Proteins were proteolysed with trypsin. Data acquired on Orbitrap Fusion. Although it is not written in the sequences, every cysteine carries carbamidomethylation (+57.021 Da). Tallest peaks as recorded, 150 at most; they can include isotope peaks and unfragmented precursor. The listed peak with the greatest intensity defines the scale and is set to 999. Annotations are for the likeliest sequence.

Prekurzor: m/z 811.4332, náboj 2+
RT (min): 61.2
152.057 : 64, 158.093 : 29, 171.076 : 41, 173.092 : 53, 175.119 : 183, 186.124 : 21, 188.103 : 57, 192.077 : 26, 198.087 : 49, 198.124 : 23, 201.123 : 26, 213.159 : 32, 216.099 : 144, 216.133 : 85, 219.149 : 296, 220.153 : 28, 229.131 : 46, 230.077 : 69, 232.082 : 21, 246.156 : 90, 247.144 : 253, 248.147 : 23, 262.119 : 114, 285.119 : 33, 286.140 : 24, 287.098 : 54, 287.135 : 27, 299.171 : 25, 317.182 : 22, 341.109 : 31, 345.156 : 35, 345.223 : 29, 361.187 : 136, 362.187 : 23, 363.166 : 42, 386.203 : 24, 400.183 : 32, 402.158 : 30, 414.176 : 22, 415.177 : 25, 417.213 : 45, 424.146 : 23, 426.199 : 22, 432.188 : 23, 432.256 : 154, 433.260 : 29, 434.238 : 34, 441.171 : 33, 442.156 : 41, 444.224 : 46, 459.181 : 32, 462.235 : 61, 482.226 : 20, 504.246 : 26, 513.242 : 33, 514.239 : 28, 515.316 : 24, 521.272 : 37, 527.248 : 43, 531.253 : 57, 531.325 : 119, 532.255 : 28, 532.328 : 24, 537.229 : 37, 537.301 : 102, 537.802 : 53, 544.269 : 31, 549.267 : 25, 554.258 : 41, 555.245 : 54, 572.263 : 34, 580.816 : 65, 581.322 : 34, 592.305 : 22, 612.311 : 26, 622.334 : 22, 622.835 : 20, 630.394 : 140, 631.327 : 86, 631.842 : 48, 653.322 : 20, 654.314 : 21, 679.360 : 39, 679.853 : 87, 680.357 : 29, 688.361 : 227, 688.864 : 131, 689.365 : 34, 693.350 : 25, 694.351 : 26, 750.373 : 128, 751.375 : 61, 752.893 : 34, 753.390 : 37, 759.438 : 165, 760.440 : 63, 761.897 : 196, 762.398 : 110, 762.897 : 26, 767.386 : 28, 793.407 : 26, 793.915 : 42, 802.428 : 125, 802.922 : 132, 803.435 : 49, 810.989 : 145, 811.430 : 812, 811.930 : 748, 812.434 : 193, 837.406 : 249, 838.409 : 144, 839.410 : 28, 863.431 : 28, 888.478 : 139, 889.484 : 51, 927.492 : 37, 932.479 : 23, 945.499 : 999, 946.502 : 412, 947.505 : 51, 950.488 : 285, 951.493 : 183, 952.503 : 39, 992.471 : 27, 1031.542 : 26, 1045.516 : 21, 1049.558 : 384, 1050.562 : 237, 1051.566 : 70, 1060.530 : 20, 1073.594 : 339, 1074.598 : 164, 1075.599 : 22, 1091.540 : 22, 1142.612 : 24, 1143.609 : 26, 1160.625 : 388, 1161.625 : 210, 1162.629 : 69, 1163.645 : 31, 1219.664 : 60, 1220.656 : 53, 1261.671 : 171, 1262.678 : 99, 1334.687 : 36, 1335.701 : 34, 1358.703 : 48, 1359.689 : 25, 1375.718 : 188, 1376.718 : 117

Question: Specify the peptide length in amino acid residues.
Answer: Number of residues: 15.

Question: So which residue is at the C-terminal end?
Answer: Residue: arginine (R).

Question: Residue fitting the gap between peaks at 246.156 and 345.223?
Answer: The gap is 99.067, which matches valine (V), residue mass 99.068.

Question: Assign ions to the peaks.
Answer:
mz,ion
175.119,y1
246.156,y2
345.223,y3
432.256,y4
531.325,y5
630.394,y6
759.438,y7
888.478,y8
945.499,y9
1073.594,y10
537.301,y10²⁺
1160.625,y11
580.816,y11²⁺
1261.671,y12
1375.718,y13
688.361,y13²⁺
761.897,y14²⁺
247.144,b2
361.187,b3
462.235,b4
549.267,b5
863.431,b8
992.471,b9
1091.540,b10
158.093,y1-NH3
927.492,y9-H2O
1142.612,y11-H2O
1143.609,y11-NH3
622.334,y12-H2O²⁺
679.360,y13-H2O²⁺
752.893,y14-H2O²⁺
753.390,y14-NH3²⁺
229.131,b2-H2O
444.224,b4-H2O
531.253,b5-H2O
1358.703,b13-H2O
1359.689,b13-NH3
679.853,b13-H2O²⁺
219.149,a2
802.428,precursor-H2O²⁺
811.430,precursor²⁺
186.124,internal KG
188.103,internal NT-CO
198.087,internal NT-H2O
198.124,internal SK-H2O
216.099,internal NT
216.133,internal SK
262.119,internal FN
299.171,internal TSK-H2O
317.182,internal TSK
345.156,internal FNT-H2O
363.166,internal FNT
220.153,a2 13C
248.147,b2 13C
362.187,b3 13C
433.260,y4 13C
532.255,b5-H2O 13C
532.328,y5 13C
537.802,y10²⁺ 13C
581.322,y11²⁺ 13C
622.835,y12-H2O²⁺ 13C
680.357,b13-H2O²⁺ 13C
688.864,y13²⁺ 13C
689.365,y13²⁺ 13C2
760.440,y7 13C
762.398,y14²⁺ 13C
762.897,y14²⁺ 13C2
802.922,precursor-H2O²⁺ 13C
811.930,precursor²⁺ 13C
812.434,precursor²⁺ 13C2
889.484,y8 13C
946.502,y9 13C
947.505,y9 13C2
1074.598,y10 13C
1075.599,y10 13C2
1161.625,y11 13C
1162.629,y11 13C2
1262.678,y12 13C
1376.718,y13 13C

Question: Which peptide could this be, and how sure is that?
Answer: VFNTSKGEEVVSVAR
How sure: very strong
Not ruled out: none
Probably mixed in: TANDGIVLSGTASSTAR/2 at m/z 810.91, with b2 173.092, b3 287.135, y4 434.238, b5 459.181, y5 521.272, y6 592.305, y7 693.350, y8 750.373, y9 837.406, y10 950.488, y11 1049.558, y13 1219.664, y14 1334.687